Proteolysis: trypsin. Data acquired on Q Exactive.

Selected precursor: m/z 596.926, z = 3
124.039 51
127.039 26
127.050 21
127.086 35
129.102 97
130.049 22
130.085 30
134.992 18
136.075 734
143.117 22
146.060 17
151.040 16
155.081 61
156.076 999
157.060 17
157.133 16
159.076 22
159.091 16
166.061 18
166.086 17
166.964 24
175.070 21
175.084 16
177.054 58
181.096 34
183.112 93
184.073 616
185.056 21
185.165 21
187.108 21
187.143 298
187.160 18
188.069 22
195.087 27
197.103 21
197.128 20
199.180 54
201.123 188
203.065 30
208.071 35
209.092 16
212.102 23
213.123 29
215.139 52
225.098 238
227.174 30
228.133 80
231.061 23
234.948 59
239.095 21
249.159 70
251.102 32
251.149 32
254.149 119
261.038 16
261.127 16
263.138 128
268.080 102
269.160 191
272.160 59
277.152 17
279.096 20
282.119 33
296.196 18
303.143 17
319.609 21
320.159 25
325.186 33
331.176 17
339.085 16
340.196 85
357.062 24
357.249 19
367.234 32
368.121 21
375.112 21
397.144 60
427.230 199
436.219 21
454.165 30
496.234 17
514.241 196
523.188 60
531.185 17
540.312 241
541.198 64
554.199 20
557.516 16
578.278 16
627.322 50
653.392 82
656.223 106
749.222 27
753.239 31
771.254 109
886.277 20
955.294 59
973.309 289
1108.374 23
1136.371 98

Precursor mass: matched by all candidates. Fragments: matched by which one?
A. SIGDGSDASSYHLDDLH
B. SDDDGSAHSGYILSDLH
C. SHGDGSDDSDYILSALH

C, peptide SHGDGSDDSDYILSALH. A count of matched b and y ions gives 3 for A, 3 for B and 15 for C.

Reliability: very strong, 99%
Fragment matches:
* 136.08 = Y immonium
* 156.08 = y1
* 159.08 = internal-SA
* 175.07 = internal-SD-CO
* 183.11 = internal-LS-H2O
* 185.06 = internal-SD-H2O
* 195.09 = internal-HG
* 197.10 = a2
* 199.18 = internal-IL-CO
* 201.12 = internal-LS
* 203.07 = internal-SD
* 225.10 = b2
* 227.17 = internal-IL
* 231.06 = internal-DD
* 249.16 = internal-YI-CO
* 251.10 = internal-DY-CO
* 251.15 = y2-H2O
* 254.15 = internal-LSA-H2O
* 269.16 = y2
* 272.16 = internal-LSA
* 277.15 = internal-YI
* 279.10 = internal-DY
* 282.12 = b3
* 319.61 = b7-H2O++
* 340.20 = y3
* 375.11 = internal-DGSD
* 397.14 = b4
* 427.23 = y4
* 454.17 = b5
* 523.19 = b6-H2O
* 540.31 = y5
* 541.20 = b6
* 653.39 = y6
* 656.22 = b7
* 753.24 = b8-H2O
* 771.25 = b8
* 955.29 = b10-H2O
* 973.31 = b10
* 1108.37 = a11
* 1136.37 = b11